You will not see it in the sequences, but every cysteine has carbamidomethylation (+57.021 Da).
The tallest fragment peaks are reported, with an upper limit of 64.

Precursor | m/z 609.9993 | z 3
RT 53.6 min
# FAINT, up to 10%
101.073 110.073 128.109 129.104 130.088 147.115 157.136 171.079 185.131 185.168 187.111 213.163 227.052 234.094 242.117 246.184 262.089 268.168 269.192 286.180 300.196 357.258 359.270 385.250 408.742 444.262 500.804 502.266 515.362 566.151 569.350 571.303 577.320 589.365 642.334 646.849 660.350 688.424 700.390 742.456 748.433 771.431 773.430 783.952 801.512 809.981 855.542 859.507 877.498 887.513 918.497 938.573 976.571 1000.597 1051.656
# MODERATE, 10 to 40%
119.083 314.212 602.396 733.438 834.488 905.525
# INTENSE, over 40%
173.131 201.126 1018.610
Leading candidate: TCAGTNTALHLVRPLGF
ID confidence: 90%
Modifications: only the fixed ones; Chemical formula: C80H130N24O23S; Calculated mass: 1826.9461 Da; Mass error: +16.4 ppm; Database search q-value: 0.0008; Species: Brochothrix thermosphacta; Cleavage: one end was not made by the enzyme; Order taken from the database: T1-C2, G4-A8, V12-F17
Labelled peaks:
110.073,Imm-H
234.094,a2
262.089,b2
688.424,y6
748.433,y14 2+
783.952,y15 2+
801.512,y7
938.573,y8
1051.656,y9

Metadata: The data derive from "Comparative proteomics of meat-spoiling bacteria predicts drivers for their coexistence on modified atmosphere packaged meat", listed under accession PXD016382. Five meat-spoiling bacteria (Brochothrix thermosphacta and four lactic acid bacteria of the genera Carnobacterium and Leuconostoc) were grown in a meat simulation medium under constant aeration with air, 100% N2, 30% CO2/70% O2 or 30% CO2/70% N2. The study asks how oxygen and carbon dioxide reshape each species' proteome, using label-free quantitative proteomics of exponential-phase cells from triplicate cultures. Digestion of the proteins employed trypsin. Acquired on Q Exactive HF-X with HCD.